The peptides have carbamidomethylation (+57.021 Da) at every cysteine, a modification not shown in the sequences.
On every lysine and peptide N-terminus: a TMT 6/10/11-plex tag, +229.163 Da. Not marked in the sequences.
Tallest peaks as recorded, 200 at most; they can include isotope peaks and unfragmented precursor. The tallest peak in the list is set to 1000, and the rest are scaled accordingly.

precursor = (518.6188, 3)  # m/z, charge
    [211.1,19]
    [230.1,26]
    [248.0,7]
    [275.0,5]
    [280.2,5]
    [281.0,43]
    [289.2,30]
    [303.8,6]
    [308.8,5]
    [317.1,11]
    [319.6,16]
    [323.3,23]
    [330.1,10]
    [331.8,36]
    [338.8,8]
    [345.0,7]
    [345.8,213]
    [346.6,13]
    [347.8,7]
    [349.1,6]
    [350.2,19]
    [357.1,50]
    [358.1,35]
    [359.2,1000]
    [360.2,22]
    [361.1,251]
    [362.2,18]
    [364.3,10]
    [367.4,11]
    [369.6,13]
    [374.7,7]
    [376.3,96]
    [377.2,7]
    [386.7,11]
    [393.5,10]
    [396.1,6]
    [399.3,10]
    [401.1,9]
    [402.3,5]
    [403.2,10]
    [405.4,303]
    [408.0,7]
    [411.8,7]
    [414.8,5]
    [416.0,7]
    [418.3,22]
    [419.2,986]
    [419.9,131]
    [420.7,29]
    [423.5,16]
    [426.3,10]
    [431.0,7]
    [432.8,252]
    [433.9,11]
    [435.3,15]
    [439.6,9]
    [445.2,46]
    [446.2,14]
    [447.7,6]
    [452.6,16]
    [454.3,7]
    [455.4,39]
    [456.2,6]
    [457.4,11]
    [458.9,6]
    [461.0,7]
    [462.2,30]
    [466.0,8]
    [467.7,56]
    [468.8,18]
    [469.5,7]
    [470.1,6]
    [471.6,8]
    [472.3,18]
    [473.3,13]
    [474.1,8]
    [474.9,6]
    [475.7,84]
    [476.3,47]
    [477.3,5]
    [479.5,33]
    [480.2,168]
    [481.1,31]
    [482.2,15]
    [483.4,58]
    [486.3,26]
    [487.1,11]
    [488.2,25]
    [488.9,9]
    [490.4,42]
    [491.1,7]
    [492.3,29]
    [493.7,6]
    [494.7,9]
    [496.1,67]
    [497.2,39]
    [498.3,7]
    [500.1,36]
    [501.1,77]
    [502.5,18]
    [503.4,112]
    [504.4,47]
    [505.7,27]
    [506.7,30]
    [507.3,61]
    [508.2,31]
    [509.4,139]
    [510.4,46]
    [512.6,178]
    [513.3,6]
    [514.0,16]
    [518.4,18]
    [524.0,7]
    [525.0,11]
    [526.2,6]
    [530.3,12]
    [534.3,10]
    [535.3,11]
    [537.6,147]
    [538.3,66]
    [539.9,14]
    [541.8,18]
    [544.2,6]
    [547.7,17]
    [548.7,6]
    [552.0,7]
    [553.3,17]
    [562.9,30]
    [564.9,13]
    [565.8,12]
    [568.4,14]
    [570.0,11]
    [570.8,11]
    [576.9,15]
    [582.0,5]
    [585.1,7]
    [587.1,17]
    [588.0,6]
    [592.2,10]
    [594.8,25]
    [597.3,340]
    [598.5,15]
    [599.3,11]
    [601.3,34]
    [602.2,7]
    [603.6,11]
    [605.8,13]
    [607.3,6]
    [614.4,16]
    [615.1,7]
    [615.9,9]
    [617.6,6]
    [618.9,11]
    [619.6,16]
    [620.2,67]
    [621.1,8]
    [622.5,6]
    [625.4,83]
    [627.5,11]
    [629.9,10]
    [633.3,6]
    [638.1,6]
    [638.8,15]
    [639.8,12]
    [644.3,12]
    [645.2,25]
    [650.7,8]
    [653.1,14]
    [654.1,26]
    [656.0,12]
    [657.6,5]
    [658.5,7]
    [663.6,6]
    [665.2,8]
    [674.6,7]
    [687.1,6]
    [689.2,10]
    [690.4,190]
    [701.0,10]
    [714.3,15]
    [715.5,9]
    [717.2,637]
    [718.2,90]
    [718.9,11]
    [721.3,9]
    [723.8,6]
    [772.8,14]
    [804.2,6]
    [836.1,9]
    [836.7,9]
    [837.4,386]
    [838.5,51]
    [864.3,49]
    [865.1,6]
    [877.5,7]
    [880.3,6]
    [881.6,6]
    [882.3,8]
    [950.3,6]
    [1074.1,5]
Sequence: HIPLFPGSDWR
How sure: 99%
PTMs: only the fixed ones | Chemical formula: C71[13C]4H109N18[15N]O17 | Theoretical neutral mass: 1552.8353 Da | Error: -0.5 ppm | Matched intensity: 59% | Cleavages seen: 7 of 10 | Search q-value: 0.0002 | Organism: Mus musculus | Observed mass: 1552.835 Da
Peak identities: 289.2 is b3(2+) | 345.8 is b4(2+) | 359.2 is y6(2+) | 361.1 is y2 | 362.2 is y2 iso1 | 419.2 is b5(2+) | 432.8 is y7(2+) | 476.3 is y3 | 477.3 is y3 iso1 | 480.2 is b2 | 481.1 is b2 iso1 | 512.6 is parent-H2O(3+) | 537.6 is y9(2+) | 597.3 is b9(2+) | 620.2 is y5 | 621.1 is y5 iso1 | 690.4 is b4 | 717.2 is y6 | 718.2 is y6 iso1 | 837.4 is b5 | 838.5 is b5 iso1 | 864.3 is y7

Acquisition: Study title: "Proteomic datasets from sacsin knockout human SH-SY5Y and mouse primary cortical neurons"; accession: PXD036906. Sample organism: Mus musculus. Proteolysis was carried out with trypsin. Fragmented by CID. Fragments were measured at unit resolution, so match them within 0.5 m/z.